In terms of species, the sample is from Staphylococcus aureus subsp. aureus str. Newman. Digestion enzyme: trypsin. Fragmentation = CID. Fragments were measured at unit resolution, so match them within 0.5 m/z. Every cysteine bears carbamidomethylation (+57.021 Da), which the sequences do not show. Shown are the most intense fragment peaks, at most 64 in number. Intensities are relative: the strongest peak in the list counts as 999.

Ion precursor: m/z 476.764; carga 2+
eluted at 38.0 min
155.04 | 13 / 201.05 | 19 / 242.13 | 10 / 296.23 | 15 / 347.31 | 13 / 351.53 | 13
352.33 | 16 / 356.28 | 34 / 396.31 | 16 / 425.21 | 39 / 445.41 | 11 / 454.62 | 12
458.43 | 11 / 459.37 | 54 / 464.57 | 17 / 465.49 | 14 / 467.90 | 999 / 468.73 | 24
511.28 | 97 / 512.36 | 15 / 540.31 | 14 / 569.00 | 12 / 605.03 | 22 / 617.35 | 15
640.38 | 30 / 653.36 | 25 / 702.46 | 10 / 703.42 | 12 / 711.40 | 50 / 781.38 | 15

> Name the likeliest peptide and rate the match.
1. QLAEDLQK(+8) | 99%

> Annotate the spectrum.
396.31 is y3, 511.28 is y4, 640.38 is y5, 711.40 is y6, 356.28 is y6++, 425.21 is b4-NH3, 653.36 is b6-NH3, 467.90 is precursor-H2O++, 512.36 is y4 isotope

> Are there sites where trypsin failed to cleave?
No missed sites.

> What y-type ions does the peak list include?
y3, y4, y5 and y6.

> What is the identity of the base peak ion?
The ion precursor-H2O++ gives the peak at m/z 467.90; it corresponds to the whole peptide after loss of water.

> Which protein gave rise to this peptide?
NERD domain-containing protein (NWMN_1679, A0A0H3K8W5), residues 222 to 229.